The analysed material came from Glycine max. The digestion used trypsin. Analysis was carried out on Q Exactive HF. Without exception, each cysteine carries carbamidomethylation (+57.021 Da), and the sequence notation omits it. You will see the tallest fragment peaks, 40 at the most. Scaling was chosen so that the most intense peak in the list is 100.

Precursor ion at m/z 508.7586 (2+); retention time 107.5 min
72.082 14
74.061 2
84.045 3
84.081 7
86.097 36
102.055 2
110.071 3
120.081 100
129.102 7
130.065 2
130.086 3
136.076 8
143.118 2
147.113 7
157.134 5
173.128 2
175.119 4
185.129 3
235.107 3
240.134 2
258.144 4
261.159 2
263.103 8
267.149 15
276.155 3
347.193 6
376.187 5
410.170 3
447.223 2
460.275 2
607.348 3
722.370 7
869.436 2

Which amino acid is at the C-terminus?
Lysine [K].

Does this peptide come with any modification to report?
No modification to report.

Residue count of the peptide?
Residue count: 8.

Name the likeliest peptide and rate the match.
  FFDFLAEK | high, 99%

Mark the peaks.
120.08 is Imm-F, 86.10 is Imm-L/I, 267.15 is a2, 263.10 is int FD, 722.37 is y6, 129.10 is y1-H2O, 84.08 is Imm-K-NH3, 147.11 is y1, 347.19 is y3, 376.19 is int DFL, 157.13 is int LA-CO, 258.14 is y2-H2O, 276.16 is y2, 130.09 is y1-NH3, 607.35 is y5, 84.05 is Imm-E-H2O, 235.11 is int FD-CO, 410.17 is b3, 185.13 is int LA, 102.06 is Imm-E, 869.44 is y7, 447.22 is int DFLA, 261.16 is int FL, 460.28 is y4

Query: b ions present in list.
b3.

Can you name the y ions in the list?
y1, y2, y3, y4, y5, y6 and y7.